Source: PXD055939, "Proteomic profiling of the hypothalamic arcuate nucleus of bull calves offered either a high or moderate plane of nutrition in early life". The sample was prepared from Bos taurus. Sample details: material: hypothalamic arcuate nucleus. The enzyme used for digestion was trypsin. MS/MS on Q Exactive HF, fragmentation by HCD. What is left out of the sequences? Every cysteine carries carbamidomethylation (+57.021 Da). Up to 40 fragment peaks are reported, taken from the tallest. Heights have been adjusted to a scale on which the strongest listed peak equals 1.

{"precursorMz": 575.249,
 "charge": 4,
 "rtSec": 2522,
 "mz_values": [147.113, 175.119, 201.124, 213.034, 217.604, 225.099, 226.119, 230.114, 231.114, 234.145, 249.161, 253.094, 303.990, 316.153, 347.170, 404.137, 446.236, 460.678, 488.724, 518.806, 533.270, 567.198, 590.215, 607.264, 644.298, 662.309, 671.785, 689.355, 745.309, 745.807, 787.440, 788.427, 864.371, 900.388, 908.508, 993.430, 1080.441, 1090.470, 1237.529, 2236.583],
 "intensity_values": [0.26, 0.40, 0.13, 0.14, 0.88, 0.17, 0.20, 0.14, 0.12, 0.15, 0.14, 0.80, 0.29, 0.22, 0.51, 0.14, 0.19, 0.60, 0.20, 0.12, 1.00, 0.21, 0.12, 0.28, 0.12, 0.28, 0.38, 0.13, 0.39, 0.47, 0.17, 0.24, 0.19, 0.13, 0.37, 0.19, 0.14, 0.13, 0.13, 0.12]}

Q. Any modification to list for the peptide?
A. Yes, this peptide has oxidation on M13.

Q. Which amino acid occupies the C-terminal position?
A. Arginine (R)

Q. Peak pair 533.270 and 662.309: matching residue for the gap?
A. The two peaks differ by 129.039; this matches glutamate (E), residue mass 129.043.

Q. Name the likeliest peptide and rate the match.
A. DHPDLQGHPTDEM[Oxidation]FESVGDR
Certainty: 0.99

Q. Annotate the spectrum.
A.
175.119	y1
347.170	y3
446.236	y4
533.270	y5
662.309	y6
253.094	b2
900.388	b8
607.264	b11²⁺
671.785	b12²⁺
745.309	b13²⁺
644.298	y6-H2O
1237.529	y11-CH4SO
225.099	a2
316.153	internal ESV
590.215	internal PTDEM[Oxidation]
745.807	b13²⁺ M+1

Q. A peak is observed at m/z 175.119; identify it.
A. m/z 175.119 = y1; the last residue (R), charge 1+.

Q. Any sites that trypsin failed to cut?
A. The peptide contains none.

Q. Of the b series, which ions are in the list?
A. b2, b8, b11, b12 and b13.

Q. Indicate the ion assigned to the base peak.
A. Identity of m/z 533.270: y5 - the last 5 residues (SVGDR), charge 1+.